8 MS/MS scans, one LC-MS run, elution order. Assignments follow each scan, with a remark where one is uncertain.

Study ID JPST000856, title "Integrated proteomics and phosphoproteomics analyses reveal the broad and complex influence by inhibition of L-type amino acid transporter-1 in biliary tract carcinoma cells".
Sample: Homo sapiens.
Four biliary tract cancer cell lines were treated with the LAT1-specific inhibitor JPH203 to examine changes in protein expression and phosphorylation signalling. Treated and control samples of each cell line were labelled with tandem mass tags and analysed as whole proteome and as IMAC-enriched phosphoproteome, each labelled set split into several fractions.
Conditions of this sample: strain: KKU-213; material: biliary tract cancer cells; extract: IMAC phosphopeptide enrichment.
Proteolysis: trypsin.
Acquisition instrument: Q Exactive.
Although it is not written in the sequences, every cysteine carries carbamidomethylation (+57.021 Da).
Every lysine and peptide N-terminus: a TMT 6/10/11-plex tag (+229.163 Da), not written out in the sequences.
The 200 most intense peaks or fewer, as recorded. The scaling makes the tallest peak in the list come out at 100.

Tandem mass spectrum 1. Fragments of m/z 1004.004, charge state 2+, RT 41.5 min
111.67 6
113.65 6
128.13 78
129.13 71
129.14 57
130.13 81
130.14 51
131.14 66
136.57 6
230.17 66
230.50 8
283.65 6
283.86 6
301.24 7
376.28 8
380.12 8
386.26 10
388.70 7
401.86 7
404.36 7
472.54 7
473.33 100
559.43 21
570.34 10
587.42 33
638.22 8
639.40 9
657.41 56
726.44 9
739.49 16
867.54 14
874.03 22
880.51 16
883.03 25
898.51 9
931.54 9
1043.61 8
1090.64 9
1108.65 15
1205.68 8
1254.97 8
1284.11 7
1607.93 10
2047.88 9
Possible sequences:
1. KM[Oxidation]S[Phospho]QPGS[Phospho]PSPK (98%)
Modified residues: oxidation on M2, phosphorylation on S3 and phosphorylation on S7
Formula: C72[13C]12H144N17[15N]3O29P2S
Cleavages seen: 4 of 10
Precursor neutral mass: 2005.993 Da
Matched peaks: y2 (473.33), reporter (130.13), reporter (128.13), reporter (129.13), whole tag (230.17), reporter (131.14), reporter (129.14), y4 (657.41), reporter (130.14), b1 (587.42), a1 (559.43), y7-H3PO4 (880.51), y5-H3PO4 (726.44), y4-H2O (639.40), b4-H3PO4 (931.54), y1 (376.28)

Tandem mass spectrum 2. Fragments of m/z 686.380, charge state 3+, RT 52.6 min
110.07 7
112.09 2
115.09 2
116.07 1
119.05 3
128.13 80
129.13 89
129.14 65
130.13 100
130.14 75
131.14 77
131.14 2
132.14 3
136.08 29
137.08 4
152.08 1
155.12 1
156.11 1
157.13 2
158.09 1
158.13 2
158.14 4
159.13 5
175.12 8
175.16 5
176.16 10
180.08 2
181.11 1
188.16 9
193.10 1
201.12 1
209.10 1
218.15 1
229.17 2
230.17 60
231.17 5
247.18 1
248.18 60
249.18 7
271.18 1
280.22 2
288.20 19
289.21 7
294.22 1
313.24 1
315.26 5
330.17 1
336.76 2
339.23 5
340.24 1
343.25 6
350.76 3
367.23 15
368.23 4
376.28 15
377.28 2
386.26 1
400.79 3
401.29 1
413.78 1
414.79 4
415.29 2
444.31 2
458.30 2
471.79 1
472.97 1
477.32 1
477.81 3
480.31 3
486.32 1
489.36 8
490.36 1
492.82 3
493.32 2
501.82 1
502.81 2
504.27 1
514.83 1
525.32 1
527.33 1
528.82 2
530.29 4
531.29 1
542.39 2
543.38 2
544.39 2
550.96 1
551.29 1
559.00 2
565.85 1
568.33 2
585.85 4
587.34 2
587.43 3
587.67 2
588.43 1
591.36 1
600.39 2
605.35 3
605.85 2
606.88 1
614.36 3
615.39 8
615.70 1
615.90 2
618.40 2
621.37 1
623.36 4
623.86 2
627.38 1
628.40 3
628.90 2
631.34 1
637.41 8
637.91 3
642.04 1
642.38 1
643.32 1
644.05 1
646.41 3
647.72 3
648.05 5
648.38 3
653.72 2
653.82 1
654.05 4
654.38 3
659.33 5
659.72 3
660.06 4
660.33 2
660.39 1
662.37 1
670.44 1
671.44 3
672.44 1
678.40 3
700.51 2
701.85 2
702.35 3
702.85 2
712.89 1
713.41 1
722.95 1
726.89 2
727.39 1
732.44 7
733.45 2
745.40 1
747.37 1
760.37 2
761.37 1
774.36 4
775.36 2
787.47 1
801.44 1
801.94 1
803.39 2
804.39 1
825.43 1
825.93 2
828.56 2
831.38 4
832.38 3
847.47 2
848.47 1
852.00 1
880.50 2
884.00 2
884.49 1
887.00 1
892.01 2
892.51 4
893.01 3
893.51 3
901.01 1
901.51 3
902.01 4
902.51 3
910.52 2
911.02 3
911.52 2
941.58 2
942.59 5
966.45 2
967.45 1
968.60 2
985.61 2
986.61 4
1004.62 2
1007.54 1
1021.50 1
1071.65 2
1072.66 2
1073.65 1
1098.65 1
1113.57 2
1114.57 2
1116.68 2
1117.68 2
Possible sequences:
1. IKQSS[Phospho]QDNELK (80%)
2. IKQS[Phospho]SQDNELK (10%)
Same sequence; the site is what is uncertain.
Precursor neutral mass: 2056.118 Da
Matched peaks under the best match: reporter (130.13), reporter (129.13), reporter (128.13), reporter (131.14), reporter (130.14), reporter (129.14), whole tag (230.17), y1 (376.28), y2 (489.36), y4 (732.44), b1 (343.25), whole tag M+1 (231.17), a1 (315.26), parent-H3PO4^3 M+1 (654.05), b3^2 (414.79), b2^2 (350.76), b5-H3PO4^2 (492.82), parent-H3PO4^3 M+2 (654.38), b7-H3PO4^2 (614.36), reporter M+1 (132.14), reporter (131.14), y4 M+1 (733.45), b4^2 (458.30), y3 (618.40), y5 (847.47), parent-H3PO4^3 (653.72), y1 M+1 (377.28), b2 (700.51), b5-H3PO4^2 M+1 (493.32), y3-H2O (600.39), b3 (828.56), b3^2 M+1 (415.29), y2 M+1 (490.36), y5 M+1 (848.47)

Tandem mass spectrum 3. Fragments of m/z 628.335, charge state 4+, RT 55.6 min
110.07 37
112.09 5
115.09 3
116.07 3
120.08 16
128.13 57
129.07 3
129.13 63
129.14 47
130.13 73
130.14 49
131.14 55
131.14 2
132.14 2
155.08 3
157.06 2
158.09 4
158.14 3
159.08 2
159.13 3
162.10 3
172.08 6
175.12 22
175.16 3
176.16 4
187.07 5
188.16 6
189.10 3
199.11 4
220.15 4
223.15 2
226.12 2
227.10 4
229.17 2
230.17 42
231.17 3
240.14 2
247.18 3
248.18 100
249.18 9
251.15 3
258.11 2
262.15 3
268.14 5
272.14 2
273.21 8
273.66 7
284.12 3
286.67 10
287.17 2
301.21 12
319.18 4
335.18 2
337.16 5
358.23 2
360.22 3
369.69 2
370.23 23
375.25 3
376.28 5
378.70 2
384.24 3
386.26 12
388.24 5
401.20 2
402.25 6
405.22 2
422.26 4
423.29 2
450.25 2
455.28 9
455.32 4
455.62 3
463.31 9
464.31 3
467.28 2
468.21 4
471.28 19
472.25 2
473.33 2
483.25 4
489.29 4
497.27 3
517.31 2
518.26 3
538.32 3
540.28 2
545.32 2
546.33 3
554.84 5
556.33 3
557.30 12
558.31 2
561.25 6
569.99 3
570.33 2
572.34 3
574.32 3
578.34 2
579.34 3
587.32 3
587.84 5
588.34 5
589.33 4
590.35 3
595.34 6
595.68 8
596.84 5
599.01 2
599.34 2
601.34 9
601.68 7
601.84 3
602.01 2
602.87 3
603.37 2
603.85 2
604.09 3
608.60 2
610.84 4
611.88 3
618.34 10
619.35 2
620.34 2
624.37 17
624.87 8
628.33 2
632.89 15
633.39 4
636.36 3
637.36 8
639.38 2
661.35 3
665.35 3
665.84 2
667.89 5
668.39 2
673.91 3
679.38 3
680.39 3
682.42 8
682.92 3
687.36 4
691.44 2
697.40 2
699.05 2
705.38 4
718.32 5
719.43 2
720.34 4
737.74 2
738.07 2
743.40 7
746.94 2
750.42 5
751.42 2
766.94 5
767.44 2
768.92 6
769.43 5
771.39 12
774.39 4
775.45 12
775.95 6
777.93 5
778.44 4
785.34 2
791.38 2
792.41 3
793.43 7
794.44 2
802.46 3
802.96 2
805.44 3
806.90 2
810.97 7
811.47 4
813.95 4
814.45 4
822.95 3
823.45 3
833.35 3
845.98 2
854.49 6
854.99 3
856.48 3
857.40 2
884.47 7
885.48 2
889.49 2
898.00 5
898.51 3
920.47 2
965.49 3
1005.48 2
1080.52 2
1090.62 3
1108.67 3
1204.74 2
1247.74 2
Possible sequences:
1. ATSFS[Phospho]SAGEVPKPRPPSTR (80%)
2. ATS[Phospho]FSSAGEVPKPRPPSTR (10%)
3. ATSFSS[Phospho]AGEVPKPRPPSTR (5%)
Same sequence; the site is what is uncertain.
Precursor neutral mass: 2509.311 Da
Matched peaks under the best match: reporter (130.13), reporter (129.13), reporter (128.13), reporter (131.14), reporter (130.14), reporter (129.14), whole tag (230.17), y1 (175.12), b3-H2O (471.28), y9-NH3^2 (624.37), imm F (120.08), y9^2 (632.89), b1 (301.21), y5 (557.30), y12^2 (775.45), b4-H2O (618.34), y10^3 (455.28), y9-NH3^2 M+1 (624.87), a1 (273.21), y10^2 (682.42), y7-NH3 (793.43), y13^2 (810.97), b2 (402.25), y12^2 M+1 (775.95), y14^2 (854.49), y12-NH3^2 (766.94), imm R-NH3 (112.09), b5-H3PO4 (705.38), b3 (489.29), y13^2 M+1 (811.47), y9^2 M+1 (633.39), y9^3 (422.26), y1-NH3 (158.09), y10^3 M+1 (455.62), y10-NH3^2 (673.91), y14^3 (569.99), whole tag M+1 (231.17), b2-H2O (384.24), b6-H3PO4 (792.41), b4 (636.36), y14^2 M+1 (854.99), y10^2 M+1 (682.92), y13-NH3^2 (802.46), internal AGE (258.11), y5 M+1 (558.31), y9-NH3 (1247.74), y14^3 M+1 (570.33), y12-NH3^2 M+1 (767.44), reporter M+1 (132.14), y11^2 (746.94), b8-H3PO4 (920.47), y5-NH3 (540.28), y14-NH3^2 (845.98), b5-H2O (785.34), y7-NH3 M+1 (794.44), parent^4 (628.33), y12^3 (517.31), b4-H2O M+1 (619.35), y13-NH3^2 M+1 (802.96), reporter (131.14)

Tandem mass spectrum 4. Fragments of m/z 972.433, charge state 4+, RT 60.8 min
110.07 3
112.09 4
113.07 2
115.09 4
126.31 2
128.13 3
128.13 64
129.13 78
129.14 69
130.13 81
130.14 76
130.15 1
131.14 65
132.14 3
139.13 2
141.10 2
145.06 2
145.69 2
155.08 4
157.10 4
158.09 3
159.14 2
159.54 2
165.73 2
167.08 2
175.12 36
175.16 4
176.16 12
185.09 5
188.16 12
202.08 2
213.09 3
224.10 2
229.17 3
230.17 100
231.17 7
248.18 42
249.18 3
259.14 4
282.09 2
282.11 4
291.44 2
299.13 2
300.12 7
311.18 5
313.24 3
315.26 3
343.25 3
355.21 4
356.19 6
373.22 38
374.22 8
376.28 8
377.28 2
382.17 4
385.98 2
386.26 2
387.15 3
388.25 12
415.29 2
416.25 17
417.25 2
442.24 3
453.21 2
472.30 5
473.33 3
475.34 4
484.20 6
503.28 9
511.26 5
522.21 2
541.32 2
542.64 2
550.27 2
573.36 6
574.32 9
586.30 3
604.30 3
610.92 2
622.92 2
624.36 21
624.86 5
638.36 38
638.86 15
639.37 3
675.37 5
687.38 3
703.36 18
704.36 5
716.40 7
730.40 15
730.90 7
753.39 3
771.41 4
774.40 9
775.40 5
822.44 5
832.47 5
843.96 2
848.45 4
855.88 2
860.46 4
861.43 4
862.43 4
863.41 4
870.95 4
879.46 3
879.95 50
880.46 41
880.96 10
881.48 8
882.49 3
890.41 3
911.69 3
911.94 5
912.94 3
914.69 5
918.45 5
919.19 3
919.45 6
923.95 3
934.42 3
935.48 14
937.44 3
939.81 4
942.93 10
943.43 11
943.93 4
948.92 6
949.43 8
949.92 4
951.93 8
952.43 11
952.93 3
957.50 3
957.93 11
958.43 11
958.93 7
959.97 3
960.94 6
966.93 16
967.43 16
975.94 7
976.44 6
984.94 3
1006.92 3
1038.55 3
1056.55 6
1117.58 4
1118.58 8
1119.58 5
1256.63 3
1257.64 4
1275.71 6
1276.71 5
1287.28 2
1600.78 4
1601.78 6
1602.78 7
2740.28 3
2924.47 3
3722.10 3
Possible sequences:
1. WSAEASGKPSPSDPGSGTATMMNSSS[Phospho]RGSS[Phospho]PTR (10%)
2. WSAEASGKPSPSDPGSGTATMMNSS[Phospho]SRGSS[Phospho]PTR (10%)
3. WSAEASGKPSPS[Phospho]DPGSGTATMMNSSSRGSS[Phospho]PTR (5%)
4. WSAEASGKPSPSDPGSGTATMMNS[Phospho]SSRGSS[Phospho]PTR (5%)
5. another sequence or form (70%)
Same sequence; the site is what is uncertain.
Precursor neutral mass: 3885.703 Da
Matched peaks under the best match: whole tag (230.17), reporter (130.13), reporter (129.13), reporter (130.14), reporter (129.14), reporter (131.14), reporter (128.13), b13^2 (879.95), b13^2 M+1 (880.46), y3 (373.22), b8^2 (638.36), y1 (175.12), b4 (703.36), b1 (416.25), b8^2 M+1 (638.86), b10^2 (730.40), a1 (388.25), b13^2 M+2 (880.96), b5 (774.40), b3 (574.32), b2 (503.28), y3 M+1 (374.22), b10^2 M+1 (730.90), internal PSD (300.12), whole tag M+1 (231.17), b8 (1275.71), internal ASGK (573.36), internal PSPSD (484.20), y3-NH3 (356.19), b5 M+1 (775.40), b12^2 (822.44), b8 M+1 (1276.71), b4 M+1 (704.36), a4 (675.37), b7 (918.45), b6 (861.43), imm R-NH3 (112.09), y3-H2O (355.21), b13-H2O^2 (870.95), b6 M+1 (862.43), y2-NH3 (259.14), internal PSD-H2O (282.11), b8^2 M+2 (639.37), reporter M+1 (132.14), reporter (128.13), y1-NH3 (158.09), internal SPSD (387.15), y6-H3PO4 (586.30), y4-H3PO4 (442.24), y4-H2O (522.21), internal PGSG (299.13), b1 M+1 (417.25), internal GSG (202.08), reporter (130.15)

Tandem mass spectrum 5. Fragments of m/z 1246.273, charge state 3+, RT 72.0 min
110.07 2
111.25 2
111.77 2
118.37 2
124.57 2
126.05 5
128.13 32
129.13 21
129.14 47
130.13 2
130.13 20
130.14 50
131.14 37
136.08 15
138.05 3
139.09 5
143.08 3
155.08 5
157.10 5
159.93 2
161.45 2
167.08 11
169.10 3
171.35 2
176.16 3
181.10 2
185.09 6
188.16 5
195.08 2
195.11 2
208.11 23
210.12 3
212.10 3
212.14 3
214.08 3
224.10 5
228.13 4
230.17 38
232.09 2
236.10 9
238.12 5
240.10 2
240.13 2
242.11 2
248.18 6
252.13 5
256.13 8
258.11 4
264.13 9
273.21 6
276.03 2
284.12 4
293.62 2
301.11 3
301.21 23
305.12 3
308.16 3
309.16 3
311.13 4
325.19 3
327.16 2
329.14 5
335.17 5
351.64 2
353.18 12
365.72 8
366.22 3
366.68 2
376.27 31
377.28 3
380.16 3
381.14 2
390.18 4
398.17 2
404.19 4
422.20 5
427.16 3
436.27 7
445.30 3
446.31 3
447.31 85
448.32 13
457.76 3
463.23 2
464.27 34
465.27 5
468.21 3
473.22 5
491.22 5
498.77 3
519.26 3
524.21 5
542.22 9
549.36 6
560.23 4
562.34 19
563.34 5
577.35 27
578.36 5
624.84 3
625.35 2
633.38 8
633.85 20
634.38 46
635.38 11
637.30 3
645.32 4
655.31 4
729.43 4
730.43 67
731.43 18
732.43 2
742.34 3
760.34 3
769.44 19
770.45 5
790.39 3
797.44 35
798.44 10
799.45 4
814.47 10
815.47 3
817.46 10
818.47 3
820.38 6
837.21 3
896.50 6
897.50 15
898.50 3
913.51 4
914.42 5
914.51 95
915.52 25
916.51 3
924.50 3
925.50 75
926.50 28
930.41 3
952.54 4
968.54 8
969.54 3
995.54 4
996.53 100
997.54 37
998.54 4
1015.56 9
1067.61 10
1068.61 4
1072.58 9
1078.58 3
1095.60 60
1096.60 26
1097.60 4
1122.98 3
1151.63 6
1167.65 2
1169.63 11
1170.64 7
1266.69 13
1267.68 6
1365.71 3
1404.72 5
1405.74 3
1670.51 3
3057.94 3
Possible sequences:
1. AYLGYQAVPSGSSGSLSTSSSSS[Phospho]PPGTPSPADAK (30%)
2. AYLGYQAVPS[Phospho]GSSGSLSTSSSSSPPGTPSPADAK (10%)
3. AYLGYQAVPSGSSGSLSTSSS[Phospho]SSPPGTPSPADAK (5%)
4. AYLGYQAVPSGSSGSLSTSS[Phospho]SSSPPGTPSPADAK (5%)
5. another sequence or form (50%)
Same sequence; the site is what is uncertain.
Precursor neutral mass: 3735.797 Da
Matched peaks under the best match: b7 (996.53), y7 (914.51), y2 (447.31), b6 (925.50), y5 (730.43), b8 (1095.60), reporter (130.14), reporter (129.14), b4 (634.38), whole tag (230.17), b7 M+1 (997.54), reporter (131.14), b5 (797.44), b2 (464.27), reporter (128.13), y1 (376.27), b6 M+1 (926.50), b3 (577.35), b8 M+1 (1096.60), y7 M+1 (915.52), b1 (301.21), reporter (129.13), y11^2 (633.85), reporter (130.13), y3 (562.34), a5 (769.44), y5 M+1 (731.43), a6 (897.50), imm Y (136.08), y11 (1266.69), y2 M+1 (448.32), internal PPGT (353.18), y10 (1169.63), internal PS-H2O (167.08), b4 M+1 (635.38), a8 (1067.61), b5 M+1 (798.44), y6 (817.46), y9 (1072.58), y8 (1015.56), y4 (633.38), internal PGT (256.13), y5^2 (365.72), a7 (968.54), a2 (436.27), y10 M+1 (1170.64), internal PS (185.09), a1 (273.21), y7-H2O (896.50), y10-H2O (1151.63), a3 (549.36), y11 M+1 (1267.68), internal PGT-H2O (238.12), b3 M+1 (578.36), b2 M+1 (465.27), a5 M+1 (770.45), internal PG (155.08), internal PS-CO (157.10), y3 M+1 (563.34), internal PPG (252.13), internal PSGS (329.14), internal PSG-H2O (224.10), a8 M+1 (1068.61), b7 M+2 (998.54), internal PAD (284.12), b8 M+2 (1097.60), internal ADA (258.11), b5 M+2 (799.45), y7^2 (457.76), internal PA (169.10), a7 M+1 (969.54), a6 M+1 (898.50), y1 M+1 (377.28), internal PSPAD (468.21), y7 M+2 (916.51), b8-NH3 (1078.58), y11-H2O^2 (624.84), y5^2 M+1 (366.22), y6 M+1 (818.47), internal SGS-H2O (214.08), y5 M+2 (732.43), internal PP (195.11), y11-H2O^2 M+1 (625.35), internal PSG (242.11), reporter (130.13), internal SGS (232.09)

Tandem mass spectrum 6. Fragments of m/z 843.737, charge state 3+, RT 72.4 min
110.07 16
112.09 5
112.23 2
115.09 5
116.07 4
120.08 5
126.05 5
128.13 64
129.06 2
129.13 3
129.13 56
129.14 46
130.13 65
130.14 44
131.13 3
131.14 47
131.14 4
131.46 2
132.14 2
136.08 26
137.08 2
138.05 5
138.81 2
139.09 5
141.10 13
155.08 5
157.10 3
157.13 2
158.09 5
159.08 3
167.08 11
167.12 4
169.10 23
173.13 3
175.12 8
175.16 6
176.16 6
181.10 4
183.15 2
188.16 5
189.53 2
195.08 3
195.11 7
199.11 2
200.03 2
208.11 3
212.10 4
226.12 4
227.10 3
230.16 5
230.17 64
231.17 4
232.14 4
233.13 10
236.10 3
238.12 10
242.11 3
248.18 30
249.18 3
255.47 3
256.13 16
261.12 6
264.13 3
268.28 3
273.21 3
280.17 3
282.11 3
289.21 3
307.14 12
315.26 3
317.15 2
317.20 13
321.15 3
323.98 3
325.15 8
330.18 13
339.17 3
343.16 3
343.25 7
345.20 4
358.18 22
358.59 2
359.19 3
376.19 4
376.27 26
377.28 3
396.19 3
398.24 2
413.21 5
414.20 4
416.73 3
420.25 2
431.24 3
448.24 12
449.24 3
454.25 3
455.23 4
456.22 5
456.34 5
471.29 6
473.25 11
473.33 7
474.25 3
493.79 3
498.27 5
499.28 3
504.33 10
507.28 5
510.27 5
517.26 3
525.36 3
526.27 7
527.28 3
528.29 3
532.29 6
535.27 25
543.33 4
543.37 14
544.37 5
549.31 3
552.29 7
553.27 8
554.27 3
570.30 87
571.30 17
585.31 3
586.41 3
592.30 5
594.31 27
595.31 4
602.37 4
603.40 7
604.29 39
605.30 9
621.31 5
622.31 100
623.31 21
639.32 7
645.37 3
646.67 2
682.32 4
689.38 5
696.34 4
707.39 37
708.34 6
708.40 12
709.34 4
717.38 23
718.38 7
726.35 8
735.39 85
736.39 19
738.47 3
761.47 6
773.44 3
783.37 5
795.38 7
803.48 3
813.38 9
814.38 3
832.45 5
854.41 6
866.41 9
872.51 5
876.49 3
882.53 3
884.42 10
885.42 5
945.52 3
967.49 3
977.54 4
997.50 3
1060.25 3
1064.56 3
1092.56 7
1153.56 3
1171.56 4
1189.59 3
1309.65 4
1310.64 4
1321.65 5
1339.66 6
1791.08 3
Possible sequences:
1. SMSSIPPYPASSLASSS[Phospho]PPGSGR (90%)
2. SMSSIPPYPASSLASS[Phospho]SPPGSGR (5%)
Same sequence; the site is what is uncertain.
Modified residues: phosphorylation on S17
Formula: C102[13C]4H171N27[15N]O39PS
Cleavages seen: 12 of 22
Precursor neutral mass: 2528.189 Da
Matched peaks under the best match: b4 (622.31), y6 (570.30), b5 (735.39), reporter (130.13), reporter (128.13), whole tag (230.17), reporter (129.13), reporter (131.14), reporter (129.14), reporter (130.14), b4-H2O (604.29), a5 (707.39), a4 (594.31), imm Y (136.08), b3 (535.27), b5-H2O (717.38), internal PA (169.10), internal PPY (358.18), b4 M+1 (623.31), b5 M+1 (736.39), y6 M+1 (571.30), internal PAS (256.13), internal PA-CO (141.10), b1 (317.20), a5 M+1 (708.40), b2 (448.24), y5 (473.25), y10-H3PO4 (884.42), internal PY-CO (233.13), internal PAS-H2O (238.12), b4-H2O M+1 (605.30), y9-H3PO4 (813.38), y1 (175.12), y6-NH3 (553.27), y8-H3PO4 (726.35), internal PP (195.11), y6-H2O (552.29), b8 (1092.56), internal PPYPA (526.27), y7-H3PO4 (639.32), b5-H2O M+1 (718.38), y15-H3PO4 (1339.66), internal PY (261.12), y5-NH3 (456.22), y10-H3PO4 M+1 (885.42), internal PG (155.08), b6 (832.45), imm R-NH3 (112.09), a3 (507.28), y1-NH3 (158.09), whole tag M+1 (231.17), internal PP-CO (167.12), y2 (232.14), a4 M+1 (595.31), y13-H3PO4 (1171.56), y4 (376.19), internal PPYP (455.23), reporter (131.14), a8 (1064.56), internal PASS (343.16), internal ASSL (359.19), y6-NH3 M+1 (554.27), reporter (129.13), internal AS (159.08), y11-H3PO4 (997.50), y9-H3PO4 M+1 (814.38), b3-H2O (517.26), a1 (289.21), reporter (131.13), internal PPGS (339.17), b2 M+1 (449.24), internal PASSLA (527.28), internal PGS (242.11), y5 M+1 (474.25), internal PPGSG (396.19), a2 (420.25), reporter M+1 (132.14), imm Y M+1 (137.08)

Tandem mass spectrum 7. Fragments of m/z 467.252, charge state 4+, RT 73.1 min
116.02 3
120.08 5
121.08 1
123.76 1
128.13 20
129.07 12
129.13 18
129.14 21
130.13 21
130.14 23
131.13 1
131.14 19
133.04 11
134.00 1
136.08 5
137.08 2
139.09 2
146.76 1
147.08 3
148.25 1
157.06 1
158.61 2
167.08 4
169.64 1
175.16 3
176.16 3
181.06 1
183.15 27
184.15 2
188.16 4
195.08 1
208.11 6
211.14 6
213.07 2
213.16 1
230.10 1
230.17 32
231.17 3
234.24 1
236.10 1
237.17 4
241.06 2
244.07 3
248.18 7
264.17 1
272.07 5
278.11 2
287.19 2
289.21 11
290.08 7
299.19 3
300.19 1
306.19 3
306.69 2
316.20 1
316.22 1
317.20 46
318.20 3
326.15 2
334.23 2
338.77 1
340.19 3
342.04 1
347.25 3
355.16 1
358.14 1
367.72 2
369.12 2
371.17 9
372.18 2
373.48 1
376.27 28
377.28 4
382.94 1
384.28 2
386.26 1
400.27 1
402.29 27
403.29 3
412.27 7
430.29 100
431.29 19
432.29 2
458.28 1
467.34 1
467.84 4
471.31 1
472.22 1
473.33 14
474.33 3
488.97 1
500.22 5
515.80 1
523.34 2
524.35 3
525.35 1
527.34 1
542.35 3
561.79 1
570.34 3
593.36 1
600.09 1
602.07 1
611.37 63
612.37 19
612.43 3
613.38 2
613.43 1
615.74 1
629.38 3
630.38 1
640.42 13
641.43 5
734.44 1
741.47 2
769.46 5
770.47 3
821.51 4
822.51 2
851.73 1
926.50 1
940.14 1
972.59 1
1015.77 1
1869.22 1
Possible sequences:
1. SIPLECPLSS[Phospho]PK (75%)
2. SIPLECPLS[Phospho]SPK (25%)
Same sequence; the site is what is uncertain.
Precursor neutral mass: 1864.979 Da
Matched peaks under the best match: b2 (430.29), b1 (317.20), whole tag (230.17), y1 (376.27), a2 (402.29), internal IP-CO (183.15), reporter (130.14), reporter (130.13), reporter (129.14), reporter (128.13), reporter (131.14), b2 M+1 (431.29), reporter (129.13), y2 (473.33), b4 (640.42), a1 (289.21), imm C(cam) (133.04), internal CPL (371.17), b2-H2O (412.27), internal EC (290.08), internal IP (211.14), b5 (769.46), internal EC-H2O (272.07), internal PLEC (500.22), b4 M+1 (641.43), y2^2 (237.17), y1 M+1 (377.28), a4 (612.43), y3-H3PO4 (542.35), internal PLE (340.19), a2 M+1 (403.29), b1 M+1 (318.20), b5 M+1 (770.47), y2 M+1 (474.33), whole tag M+1 (231.17), y4-H3PO4 (629.38), a5 (741.47), internal IP-CO M+1 (184.15), internal CPL M+1 (372.18), b2 M+2 (432.29), y4-H3PO4 M+1 (630.38), a4 M+1 (613.43), reporter (131.13), b3 (527.34)

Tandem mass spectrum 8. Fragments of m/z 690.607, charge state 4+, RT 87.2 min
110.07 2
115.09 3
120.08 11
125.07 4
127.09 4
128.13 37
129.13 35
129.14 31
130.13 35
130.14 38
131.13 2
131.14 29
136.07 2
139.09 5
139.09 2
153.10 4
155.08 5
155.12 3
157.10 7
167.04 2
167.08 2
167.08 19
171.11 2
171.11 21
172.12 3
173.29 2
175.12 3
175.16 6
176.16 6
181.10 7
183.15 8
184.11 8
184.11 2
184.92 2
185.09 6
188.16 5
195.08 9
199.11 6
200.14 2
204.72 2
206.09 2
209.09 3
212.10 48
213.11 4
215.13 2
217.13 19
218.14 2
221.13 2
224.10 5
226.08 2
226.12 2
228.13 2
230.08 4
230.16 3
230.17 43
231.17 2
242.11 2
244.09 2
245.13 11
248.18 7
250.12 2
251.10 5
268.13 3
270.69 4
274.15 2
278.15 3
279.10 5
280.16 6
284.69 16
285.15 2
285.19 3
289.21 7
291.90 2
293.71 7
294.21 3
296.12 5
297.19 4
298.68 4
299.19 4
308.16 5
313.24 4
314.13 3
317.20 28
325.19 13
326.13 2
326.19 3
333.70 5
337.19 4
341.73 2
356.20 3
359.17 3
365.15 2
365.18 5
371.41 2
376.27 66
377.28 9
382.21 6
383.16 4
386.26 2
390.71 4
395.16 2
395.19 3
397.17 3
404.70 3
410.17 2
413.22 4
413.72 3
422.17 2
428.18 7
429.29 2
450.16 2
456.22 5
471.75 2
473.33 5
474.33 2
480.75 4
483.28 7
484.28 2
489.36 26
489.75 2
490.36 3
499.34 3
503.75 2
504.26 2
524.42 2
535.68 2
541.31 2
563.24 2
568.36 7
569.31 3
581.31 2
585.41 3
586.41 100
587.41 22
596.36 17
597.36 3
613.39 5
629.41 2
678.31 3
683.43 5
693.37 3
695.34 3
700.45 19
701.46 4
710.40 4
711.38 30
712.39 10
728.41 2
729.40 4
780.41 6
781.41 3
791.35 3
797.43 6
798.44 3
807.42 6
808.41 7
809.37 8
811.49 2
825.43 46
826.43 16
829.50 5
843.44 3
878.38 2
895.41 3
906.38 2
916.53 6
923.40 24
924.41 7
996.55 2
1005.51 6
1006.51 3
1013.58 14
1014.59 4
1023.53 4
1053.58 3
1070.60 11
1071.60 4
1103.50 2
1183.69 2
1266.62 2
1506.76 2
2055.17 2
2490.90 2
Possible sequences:
1. SPS[Phospho]LDNPTPFPNLGPSENPLK (80%)
2. S[Phospho]PSLDNPTPFPNLGPSENPLK (20%)
Same sequence; the site is what is uncertain.
Precursor neutral mass: 2758.399 Da
Matched peaks under the best match: y3 (586.41), y1 (376.27), internal NP (212.10), b6-H3PO4 (825.43), whole tag (230.17), reporter (130.14), reporter (128.13), reporter (130.13), reporter (129.13), reporter (129.14), b5-H3PO4 (711.38), reporter (131.14), b1 (317.20), y2 (489.36), b6 (923.40), y3 M+1 (587.41), internal LG (171.11), internal PS-H2O (167.08), y4 (700.45), internal PF-CO (217.13), b4-H3PO4 (596.36), b6-H3PO4 M+1 (826.43), y7 (1013.58), internal PNL (325.19), y8 (1070.60), internal PF (245.13), imm F (120.08), b5-H3PO4 M+1 (712.39), y1 M+1 (377.28), b5 (809.37), internal NP-CO (184.11), b3-H3PO4 (483.28), internal DNPT (428.18), y3^2 (293.71), internal PS-CO (157.10), internal PT-H2O (181.10), b6 M+1 (924.41), a1 (289.21), internal PT (199.11), internal PS (185.09), y6 (916.53), internal PNLG (382.21), internal GP (155.08), y4-NH3 (683.43), y5 (829.50), internal PSE-H2O (296.12), internal GPS-H2O (224.10), internal PFPN (456.22), internal GP-CO (127.09), y4 M+1 (701.46), y8 M+1 (1071.60), internal DN (230.08), b8-H3PO4 (1023.53), y7 M+1 (1014.59), internal NP M+1 (213.11), y3^2 M+1 (294.21), internal PFPNL (569.31), y8-NH3 (1053.58), internal FPN (359.17), a6 (895.41), internal LG M+1 (172.12), internal PSE (314.13), b4-H3PO4 M+1 (597.36), internal PNL M+1 (326.19), b5-H2O (791.35), y2 M+1 (490.36), internal NL (228.13), y9 (1183.69), b6-NH3 (906.38), b8-H2O (1103.50), internal PF-CO M+1 (218.14), reporter (131.13), internal EN-H2O (226.08), b3-H2O (563.24), b3-H3PO4 M+1 (484.28), internal NL-CO (200.14), y7-NH3 (996.55), y5-H2O (811.49), a2 (386.26), whole tag M+1 (231.17), internal GPS (242.11), internal EN (244.09), internal NLG (285.15)